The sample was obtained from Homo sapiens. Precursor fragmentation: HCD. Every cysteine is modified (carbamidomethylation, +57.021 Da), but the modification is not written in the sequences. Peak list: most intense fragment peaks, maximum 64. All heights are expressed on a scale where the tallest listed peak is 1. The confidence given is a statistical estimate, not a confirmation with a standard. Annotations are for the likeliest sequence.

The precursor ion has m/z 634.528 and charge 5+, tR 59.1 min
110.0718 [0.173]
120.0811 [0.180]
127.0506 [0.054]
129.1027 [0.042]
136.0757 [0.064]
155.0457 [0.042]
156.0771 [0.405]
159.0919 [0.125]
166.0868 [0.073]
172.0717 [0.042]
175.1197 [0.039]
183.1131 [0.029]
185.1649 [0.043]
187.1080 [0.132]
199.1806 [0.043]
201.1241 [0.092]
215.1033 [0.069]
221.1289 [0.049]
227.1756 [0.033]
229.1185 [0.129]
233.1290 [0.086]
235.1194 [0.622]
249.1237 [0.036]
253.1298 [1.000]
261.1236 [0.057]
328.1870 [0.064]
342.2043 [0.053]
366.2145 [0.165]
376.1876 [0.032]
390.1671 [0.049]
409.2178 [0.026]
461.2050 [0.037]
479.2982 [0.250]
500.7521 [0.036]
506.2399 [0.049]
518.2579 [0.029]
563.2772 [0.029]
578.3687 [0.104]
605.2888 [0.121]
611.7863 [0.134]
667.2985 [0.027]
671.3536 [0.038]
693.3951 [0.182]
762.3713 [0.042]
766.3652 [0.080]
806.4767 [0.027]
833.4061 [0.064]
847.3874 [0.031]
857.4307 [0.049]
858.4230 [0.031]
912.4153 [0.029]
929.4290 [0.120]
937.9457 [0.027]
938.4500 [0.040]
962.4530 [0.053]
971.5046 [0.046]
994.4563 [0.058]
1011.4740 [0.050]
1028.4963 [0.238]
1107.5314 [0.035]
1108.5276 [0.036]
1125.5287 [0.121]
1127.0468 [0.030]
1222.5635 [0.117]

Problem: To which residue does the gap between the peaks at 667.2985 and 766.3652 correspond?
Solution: The interval measures 99.0667 and matches valine (V), residue mass 99.0684.

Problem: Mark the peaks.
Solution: immonium H (110.0718) | immonium F (120.0811) | immonium Y (136.0757) | b2-NH3 (155.0457) | y1 (156.0771) | immonium W (159.0919) | b2 (172.0717) | int DV-CO (187.1080) | int LL-CO (199.1806) | int LD-CO (201.1241) | int DV (215.1033) | int LL (227.1756) | int LD (229.1185) | int PY-CO (233.1290) | y2-H2O (235.1194) | y2 (253.1298) | int PY (261.1236) | int LDV (328.1870) | int LDL (342.2043) | y3 (366.2145) | int FLD (376.1876) | int PYE (390.1671) | int ATHV (409.2178) | int PYEA (461.2050) | y4 (479.2982) | b9-NH3^2 (506.2399) | b10^2 (563.2772) | y5 (578.3687) | b6 (667.2985) | y6 (693.3951) | b7 (766.3652) | y7 (806.4767) | b8 (929.4290) | b16^2 (937.9457) | b16^2 13C (938.4500) | b17^2 (1011.4740) | b9 (1028.4963) | b10-H2O (1107.5314) | b10-NH3 (1108.5276)

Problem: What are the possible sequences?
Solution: GNWATHVYVPYEAKEEFLDLLDVLLPH - 99%

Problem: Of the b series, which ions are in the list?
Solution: b2, b6, b7, b8, b9, b10, b16 and b17.